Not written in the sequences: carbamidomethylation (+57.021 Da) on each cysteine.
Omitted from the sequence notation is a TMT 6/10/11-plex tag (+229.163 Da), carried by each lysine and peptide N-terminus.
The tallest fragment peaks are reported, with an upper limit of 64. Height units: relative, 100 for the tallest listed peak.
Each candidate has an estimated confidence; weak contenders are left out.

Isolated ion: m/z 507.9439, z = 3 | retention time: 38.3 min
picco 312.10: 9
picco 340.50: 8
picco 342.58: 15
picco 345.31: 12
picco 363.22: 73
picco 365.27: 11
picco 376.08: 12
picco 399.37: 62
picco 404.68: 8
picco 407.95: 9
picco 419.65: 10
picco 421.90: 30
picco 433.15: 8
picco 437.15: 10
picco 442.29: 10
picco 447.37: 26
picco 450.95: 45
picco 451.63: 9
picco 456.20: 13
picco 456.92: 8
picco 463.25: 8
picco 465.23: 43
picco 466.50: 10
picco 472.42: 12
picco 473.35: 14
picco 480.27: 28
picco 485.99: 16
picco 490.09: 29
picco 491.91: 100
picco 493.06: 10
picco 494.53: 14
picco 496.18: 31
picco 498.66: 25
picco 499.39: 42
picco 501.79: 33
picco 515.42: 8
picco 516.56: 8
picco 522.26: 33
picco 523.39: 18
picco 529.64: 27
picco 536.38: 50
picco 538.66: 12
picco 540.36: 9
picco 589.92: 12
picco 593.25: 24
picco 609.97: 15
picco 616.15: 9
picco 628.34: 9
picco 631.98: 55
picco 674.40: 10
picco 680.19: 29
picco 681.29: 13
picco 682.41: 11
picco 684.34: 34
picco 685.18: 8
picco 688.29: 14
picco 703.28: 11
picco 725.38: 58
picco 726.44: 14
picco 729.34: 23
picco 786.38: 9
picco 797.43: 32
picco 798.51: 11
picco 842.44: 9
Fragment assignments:
522.26 y4
593.25 y5 +A
680.19 y6 +S
729.34 b4
842.44 b5 +I
421.90 b5 2+
465.23 b6 2+ +S
536.38 b8 2+ +AA
609.97 b9 2+ +F
674.40 b10 2+ +E
433.15 y3-H2O
491.91 b7-H2O 2+
681.29 y6 M+1
Plausible peptides:
  QIEEISAAFER [0.90]
Formula: C64[13C]4H109N16[15N]O22; Matched intensity: 28%; Backbone bonds with an ion: 7 of 10; Protein match: Fructose-bisphosphate aldolase class 1 (fbaB, P0A991); Protein positions: 178-188; Protein's organism: Escherichia coli; Residues the ladder does not order: Q1-E4

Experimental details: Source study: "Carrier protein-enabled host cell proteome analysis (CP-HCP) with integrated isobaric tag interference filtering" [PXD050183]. The sample material stems from Escherichia coli. Experimental condition: strain: DH5-alpha; material: cell lysate digest; medium: LB broth. Digestion was done with trypsin. Run on Orbitrap Fusion, fragmented with CID. Expect fragment mass errors of up to 0.5 m/z.